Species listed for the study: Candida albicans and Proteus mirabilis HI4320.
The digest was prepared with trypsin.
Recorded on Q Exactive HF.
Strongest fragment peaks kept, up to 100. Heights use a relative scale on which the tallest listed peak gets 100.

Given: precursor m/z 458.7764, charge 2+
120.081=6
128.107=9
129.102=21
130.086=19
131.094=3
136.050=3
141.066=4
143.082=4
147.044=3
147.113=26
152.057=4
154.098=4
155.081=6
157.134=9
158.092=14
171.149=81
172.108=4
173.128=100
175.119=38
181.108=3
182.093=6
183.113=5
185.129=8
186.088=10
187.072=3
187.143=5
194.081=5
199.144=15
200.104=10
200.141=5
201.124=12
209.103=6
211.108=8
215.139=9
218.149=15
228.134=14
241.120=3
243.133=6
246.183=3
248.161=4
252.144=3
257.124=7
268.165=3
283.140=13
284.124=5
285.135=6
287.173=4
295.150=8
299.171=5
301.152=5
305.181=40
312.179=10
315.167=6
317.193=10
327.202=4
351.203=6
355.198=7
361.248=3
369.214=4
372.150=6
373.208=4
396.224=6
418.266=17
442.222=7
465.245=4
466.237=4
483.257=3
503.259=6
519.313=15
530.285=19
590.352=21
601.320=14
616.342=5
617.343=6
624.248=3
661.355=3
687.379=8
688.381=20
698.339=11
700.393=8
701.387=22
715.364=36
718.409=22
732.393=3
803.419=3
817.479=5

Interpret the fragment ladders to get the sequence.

Precursor record: m/z 458.7764 | charge 2+ | neutral mass 915.538 Da.

y series | from C-terminus | start H2O + H+ (19.018):
y1 147.113: +128.095 = K
y2 218.149: +71.036 = A
y3 305.181: +87.032 = S
y4 418.266: +113.085 = L/I
y5 519.313: +101.047 = T
y6 590.352: +71.039 = A
y7 718.409: +128.057 = Q
y8 817.479: +99.070 = V
Going from the last y ion to the whole peptide (MH+): 99.07 = V

b series, reading in from the N-terminus, initial value a proton (1.007):
b2 199.144: +198.137 = a mass that would fit V + V
b3 327.202: +128.058 = Q

The peptide VVQATLSAK is the match, with a theoretical mass of 915.539 Da. Telling L from I takes more than these masses.

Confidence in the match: near certain
Fragment assignments:
- 171.149: a2
- 305.181: y3
- 147.113: y1
- 718.409: y7
- 701.387: y7-NH3
- 129.102: y1-H2O
- 590.352: y6
- 130.086: y1-NH3
- 418.266: y4
- 218.149: y2
- 519.313: y5
- 199.144: b2
- 283.140: internal QAT-H2O
- 201.124: y2-NH3
- 700.393: y7-H2O
- 200.141: y2-H2O
- 301.152: internal QAT
- 817.479: y8
- 327.202: b3
- 287.173: y3-H2O
- 373.208: internal ATLS
Likely co-fragmented peptide: VQALADAAR, charge 2, m/z 457.76; its peaks: y1 175.119, b2 228.134, b3 299.171, y3 317.193, y5 503.259, y6 616.342, y7 687.379